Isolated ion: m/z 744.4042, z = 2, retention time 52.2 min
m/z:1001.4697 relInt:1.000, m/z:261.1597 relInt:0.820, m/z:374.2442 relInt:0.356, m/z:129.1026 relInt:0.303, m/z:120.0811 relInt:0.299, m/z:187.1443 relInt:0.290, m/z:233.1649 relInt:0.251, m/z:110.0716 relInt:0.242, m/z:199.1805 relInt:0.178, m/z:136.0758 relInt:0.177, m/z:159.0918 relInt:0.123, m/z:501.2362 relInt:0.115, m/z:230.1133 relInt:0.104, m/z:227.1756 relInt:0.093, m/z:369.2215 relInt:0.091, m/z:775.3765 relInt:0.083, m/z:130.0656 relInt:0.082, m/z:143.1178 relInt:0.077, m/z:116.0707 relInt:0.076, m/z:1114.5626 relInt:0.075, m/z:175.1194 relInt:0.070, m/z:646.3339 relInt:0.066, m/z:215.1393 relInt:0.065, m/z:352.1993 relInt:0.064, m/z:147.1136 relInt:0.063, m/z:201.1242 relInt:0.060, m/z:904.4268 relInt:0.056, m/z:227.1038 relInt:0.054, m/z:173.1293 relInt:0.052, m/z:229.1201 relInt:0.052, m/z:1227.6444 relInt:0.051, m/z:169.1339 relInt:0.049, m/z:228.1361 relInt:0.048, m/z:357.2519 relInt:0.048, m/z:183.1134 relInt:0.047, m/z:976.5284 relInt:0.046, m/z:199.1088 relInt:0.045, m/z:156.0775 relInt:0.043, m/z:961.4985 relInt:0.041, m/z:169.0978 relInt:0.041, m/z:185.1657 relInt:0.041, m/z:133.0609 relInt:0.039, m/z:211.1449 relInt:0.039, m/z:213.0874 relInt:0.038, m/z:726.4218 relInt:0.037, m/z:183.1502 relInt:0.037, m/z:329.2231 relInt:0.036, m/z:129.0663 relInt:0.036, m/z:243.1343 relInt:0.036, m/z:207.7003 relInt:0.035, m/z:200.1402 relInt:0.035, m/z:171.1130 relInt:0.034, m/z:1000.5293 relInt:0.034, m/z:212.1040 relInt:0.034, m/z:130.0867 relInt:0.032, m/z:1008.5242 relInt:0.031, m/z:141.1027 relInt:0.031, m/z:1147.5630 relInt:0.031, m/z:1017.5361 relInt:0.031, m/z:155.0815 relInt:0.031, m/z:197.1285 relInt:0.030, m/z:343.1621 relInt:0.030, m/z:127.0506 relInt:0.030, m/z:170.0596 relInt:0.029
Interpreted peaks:
mz,ion
175.1194,y1 +R
369.2215,y3 +PP
646.3339,y5 +YN
775.3765,y6 +E
904.4268,y7 +E
1001.4697,y8 +P
501.2362,y8^2
1114.5626,y9 +I
1227.6444,y10 +L
261.1597,b2 +LF
374.2442,b3 +L
352.1993,y3-NH3
233.1649,a2
183.1502,IP-CO internal
199.1088,PE-CO internal
199.1805,LI-CO internal
211.1449,IP internal
212.1040,NP internal
227.1038,PE internal
227.1756,LI internal
120.0811,immonium F
136.0758,immonium Y
Plausible peptides:
  LFLIPEEYNPPR (near certain)
Molecular formula: C71H106N16O19; Monoisotopic mass: 1486.7820 Da; Mass error: +7.9 ppm; Matched intensity: 60%; Backbone bonds with an ion: 8 of 11; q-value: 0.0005; Stretches of unproven order: L1-F2, Y8-N9

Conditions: The proteins were cleaved with trypsin. Mass spectrometer Q Exactive, fragmentation HCD.